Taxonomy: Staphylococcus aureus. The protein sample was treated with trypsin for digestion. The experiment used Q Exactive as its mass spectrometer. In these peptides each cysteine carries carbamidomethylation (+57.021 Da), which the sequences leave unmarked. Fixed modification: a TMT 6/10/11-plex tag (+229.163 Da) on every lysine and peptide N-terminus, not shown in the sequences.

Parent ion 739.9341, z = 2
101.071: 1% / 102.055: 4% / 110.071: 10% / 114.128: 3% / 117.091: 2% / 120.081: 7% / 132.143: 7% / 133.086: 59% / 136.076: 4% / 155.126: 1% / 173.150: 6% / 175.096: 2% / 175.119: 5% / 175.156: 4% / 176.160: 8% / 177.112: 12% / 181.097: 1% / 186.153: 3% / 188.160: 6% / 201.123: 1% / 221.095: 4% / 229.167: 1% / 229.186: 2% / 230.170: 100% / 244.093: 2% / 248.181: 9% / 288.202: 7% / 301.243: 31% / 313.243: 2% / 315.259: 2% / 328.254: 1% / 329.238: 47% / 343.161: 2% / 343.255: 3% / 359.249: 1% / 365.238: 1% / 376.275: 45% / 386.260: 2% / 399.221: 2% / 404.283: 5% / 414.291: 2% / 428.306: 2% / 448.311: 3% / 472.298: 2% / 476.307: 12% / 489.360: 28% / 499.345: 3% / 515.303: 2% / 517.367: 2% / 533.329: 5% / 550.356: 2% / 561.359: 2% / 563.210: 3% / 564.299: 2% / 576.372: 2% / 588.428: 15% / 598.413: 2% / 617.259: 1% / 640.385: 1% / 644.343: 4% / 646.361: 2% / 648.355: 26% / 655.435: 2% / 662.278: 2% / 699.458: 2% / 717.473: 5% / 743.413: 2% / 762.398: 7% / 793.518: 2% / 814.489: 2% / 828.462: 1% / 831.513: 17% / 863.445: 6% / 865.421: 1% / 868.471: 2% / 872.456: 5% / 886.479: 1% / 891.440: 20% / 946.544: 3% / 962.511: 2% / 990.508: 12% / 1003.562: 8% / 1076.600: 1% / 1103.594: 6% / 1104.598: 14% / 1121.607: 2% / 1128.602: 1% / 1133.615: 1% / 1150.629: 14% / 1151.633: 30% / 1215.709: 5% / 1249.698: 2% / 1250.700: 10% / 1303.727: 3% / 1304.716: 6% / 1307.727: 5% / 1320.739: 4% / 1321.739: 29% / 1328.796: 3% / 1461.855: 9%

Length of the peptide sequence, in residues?
9 residues long.

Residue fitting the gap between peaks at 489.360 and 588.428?
The difference is 99.068, which corresponds to valine (V), residue mass 99.068.

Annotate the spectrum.
376.275 (y1); 489.360 (y2); 588.428 (y3); 717.473 (y4); 831.513 (y5); 946.544 (y6); 1003.562 (y7); 1150.629 (y8); 329.238 (b1); 476.307 (b2); 533.329 (b3); 648.355 (b4); 762.398 (b5); 891.440 (b6); 990.508 (b7); 1103.594 (b8); 359.249 (y1-NH3); 699.458 (y4-H2O); 814.489 (y5-NH3); 301.243 (a1); 448.311 (a2); 863.445 (a6); 962.511 (a7); 244.093 (int. NE); 343.161 (int. NEV); 102.055 (Imm-E); 120.081 (Imm-F); 230.170 (whole tag)

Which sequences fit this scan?
VFGDNEVLK [0.99]

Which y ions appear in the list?
y1, y2, y3, y4, y5, y6, y7 and y8.